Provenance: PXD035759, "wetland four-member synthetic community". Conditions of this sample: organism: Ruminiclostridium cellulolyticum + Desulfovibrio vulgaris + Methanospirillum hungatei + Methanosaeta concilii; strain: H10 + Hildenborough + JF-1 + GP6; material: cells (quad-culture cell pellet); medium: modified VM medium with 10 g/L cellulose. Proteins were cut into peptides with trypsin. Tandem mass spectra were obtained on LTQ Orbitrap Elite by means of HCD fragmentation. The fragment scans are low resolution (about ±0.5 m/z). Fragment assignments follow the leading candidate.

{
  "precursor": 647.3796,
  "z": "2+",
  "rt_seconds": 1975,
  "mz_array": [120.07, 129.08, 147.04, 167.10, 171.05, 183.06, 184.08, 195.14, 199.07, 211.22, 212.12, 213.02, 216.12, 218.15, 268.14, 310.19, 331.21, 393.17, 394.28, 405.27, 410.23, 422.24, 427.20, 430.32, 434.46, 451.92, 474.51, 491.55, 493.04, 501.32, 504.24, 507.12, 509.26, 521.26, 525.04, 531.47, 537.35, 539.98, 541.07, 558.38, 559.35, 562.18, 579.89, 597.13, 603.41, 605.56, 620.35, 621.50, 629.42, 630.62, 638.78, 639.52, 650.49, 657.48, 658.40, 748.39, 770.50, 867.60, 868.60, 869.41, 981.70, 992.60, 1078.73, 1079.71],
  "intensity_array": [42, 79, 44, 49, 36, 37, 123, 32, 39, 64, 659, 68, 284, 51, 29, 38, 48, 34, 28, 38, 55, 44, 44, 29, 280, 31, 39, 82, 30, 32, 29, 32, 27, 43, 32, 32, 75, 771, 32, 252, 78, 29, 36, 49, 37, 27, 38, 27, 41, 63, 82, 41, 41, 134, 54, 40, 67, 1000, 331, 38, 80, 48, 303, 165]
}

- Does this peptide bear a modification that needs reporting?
  No reportable modification.

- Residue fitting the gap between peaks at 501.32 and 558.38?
  The gap comes to 57.06. The residue that fits is glycine (G), residue mass 57.02.

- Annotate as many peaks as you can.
  y1-H2O = 129.08, y1 = 147.04, b2-NH3 = 199.07, b2 = 216.12, y2 = 218.15, y3 = 331.21, b4-NH3 = 410.23, b4 = 427.20, y4 = 430.32, y9(2+) = 434.46, y10(2+) = 491.55, y5 = 501.32, y11(2+) = 539.98, y6 = 558.38, y6 M+1 = 559.35, b6-NH3 = 620.35, y7 = 657.48, y7 M+1 = 658.40, y8 = 770.50, y9 = 867.60, y9 M+1 = 868.60, y10 = 981.70, y11 = 1078.73, y11 M+1 = 1079.71

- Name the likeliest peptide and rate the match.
  1) TNPNPLVGAVIAK | 99%

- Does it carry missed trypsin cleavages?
  It has none.